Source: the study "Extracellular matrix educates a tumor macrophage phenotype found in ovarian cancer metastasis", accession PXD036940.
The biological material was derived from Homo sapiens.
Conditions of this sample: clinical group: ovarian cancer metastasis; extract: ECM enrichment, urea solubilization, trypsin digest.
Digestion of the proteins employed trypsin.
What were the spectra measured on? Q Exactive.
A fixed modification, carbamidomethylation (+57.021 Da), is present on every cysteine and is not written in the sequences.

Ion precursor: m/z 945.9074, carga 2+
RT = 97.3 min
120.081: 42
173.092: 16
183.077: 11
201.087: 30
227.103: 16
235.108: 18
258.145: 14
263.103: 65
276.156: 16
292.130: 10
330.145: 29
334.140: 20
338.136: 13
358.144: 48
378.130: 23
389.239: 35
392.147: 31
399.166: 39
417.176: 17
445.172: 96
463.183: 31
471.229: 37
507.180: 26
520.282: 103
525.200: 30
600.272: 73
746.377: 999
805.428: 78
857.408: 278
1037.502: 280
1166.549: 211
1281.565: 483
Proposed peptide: EAFDFDEYQPEMLEK
Confidence: 99%
Calculated mass: 1889.8029 Da
Bond coverage: 9 of 14
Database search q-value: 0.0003
Protein: Collagen alpha-3(VI) chain (COL6A3, P12111)
Position in protein: 1899-1913
Taxon: Homo sapiens
Peptide ends: one end was not made by the enzyme
Stretches of unproven order: E1-A2, F3-D4, Y8-Q9, P10-E11, E14-K15
Explained peaks: 120.081 (F immonium), 173.092 (a2), 183.077 (b2-H2O), 201.087 (b2), 227.103 (internal-PE), 235.108 (internal-FD-CO), 258.145 (y2-H2O), 263.103 (internal-FD), 276.156 (y2), 292.130 (internal-YQ), 330.145 (b3-H2O), 334.140 (internal-AFD), 358.144 (internal-PEM), 378.130 (internal-DFD), 389.239 (y3), 392.147 (internal-FDE), 445.172 (b4-H2O), 463.183 (b4), 471.229 (internal-PEML), 520.282 (y4), 525.200 (internal-FDFD), 600.272 (internal-PEMLE), 746.377 (y6), 857.408 (y7-NH3), 1037.502 (y8), 1166.549 (y9), 1281.565 (y10)